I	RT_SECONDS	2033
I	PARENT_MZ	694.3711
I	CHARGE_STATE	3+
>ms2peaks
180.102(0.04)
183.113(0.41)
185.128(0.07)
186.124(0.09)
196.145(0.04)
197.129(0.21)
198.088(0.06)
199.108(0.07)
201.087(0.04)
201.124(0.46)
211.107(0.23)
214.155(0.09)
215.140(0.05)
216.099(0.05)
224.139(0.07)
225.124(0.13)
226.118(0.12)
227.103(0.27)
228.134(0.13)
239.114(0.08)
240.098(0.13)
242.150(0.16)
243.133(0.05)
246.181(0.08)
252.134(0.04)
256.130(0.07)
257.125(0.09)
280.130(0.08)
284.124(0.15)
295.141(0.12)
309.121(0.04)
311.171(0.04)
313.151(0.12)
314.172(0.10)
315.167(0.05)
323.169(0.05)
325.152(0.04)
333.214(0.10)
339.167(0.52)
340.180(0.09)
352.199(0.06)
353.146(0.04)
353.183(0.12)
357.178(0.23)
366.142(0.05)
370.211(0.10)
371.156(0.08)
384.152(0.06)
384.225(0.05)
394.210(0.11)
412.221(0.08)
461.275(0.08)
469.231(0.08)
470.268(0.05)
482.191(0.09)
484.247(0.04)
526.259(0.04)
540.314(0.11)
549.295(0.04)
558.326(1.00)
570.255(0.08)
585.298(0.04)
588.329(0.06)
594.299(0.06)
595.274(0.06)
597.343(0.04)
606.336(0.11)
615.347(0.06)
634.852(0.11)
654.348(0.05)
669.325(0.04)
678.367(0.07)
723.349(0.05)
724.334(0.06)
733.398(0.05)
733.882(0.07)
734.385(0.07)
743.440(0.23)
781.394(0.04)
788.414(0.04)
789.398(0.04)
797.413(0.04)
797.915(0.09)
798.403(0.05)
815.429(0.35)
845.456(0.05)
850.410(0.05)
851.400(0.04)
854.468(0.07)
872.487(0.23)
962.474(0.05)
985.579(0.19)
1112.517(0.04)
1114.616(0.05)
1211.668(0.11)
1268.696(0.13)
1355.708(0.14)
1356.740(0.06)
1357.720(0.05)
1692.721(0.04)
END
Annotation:
- 246.18: y2
- 333.21: y3
- 461.28: y5
- 558.33: y6
- 743.44: y7
- 872.49: y8
- 985.58: y9
- 1114.62: y10
- 1211.67: y11
- 606.34: y11(2+)
- 1268.70: y12
- 634.85: y12(2+)
- 1355.71: y13
- 678.37: y13(2+)
- 357.18: b3
- 470.27: b4
- 540.31: y6-18
- 854.47: y8-18
- 549.30: y10-17(2+)
- 733.40: y14-18(2+)
- 733.88: y14-17(2+)
- 797.41: y15-18(2+)
- 797.92: y15-17(2+)
- 211.11: b2-18
- 339.17: b3-18
- 201.12: a2
- 198.09: int(QS-18)
- 199.11: int(PE-28)
- 214.16: int(QL-28)
- 215.14: int(EL-28)
- 216.10: int(QS)
- 225.12: int(EL-18)
- 226.12: int(PGA)
- 227.10: int(PE)
- 228.13: int(VQ)
- 242.15: int(QL)
- 243.13: int(EL)
- 257.13: int(QQ)
- 284.12: int(GPE)
- 313.15: int(PGAS)
- 315.17: int(EK(cam))
- 370.21: int(QLQ)
- 371.16: int(SGPE)
- 394.21: int(EK(cam)P-18)
- 412.22: int(EK(cam)P)
- 469.23: int(PELE)
- 654.35: int(PELEK(cam))
- 734.39: y14-17(2+)+i
Proposed peptide: EVQLQQSGPELEK(cam)PGASVK
Confidence: medium, 75%
Runners-up: none

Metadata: Peptides were produced with trypsin as the protease. Tandem mass spectra were obtained on Q Exactive by means of HCD fragmentation.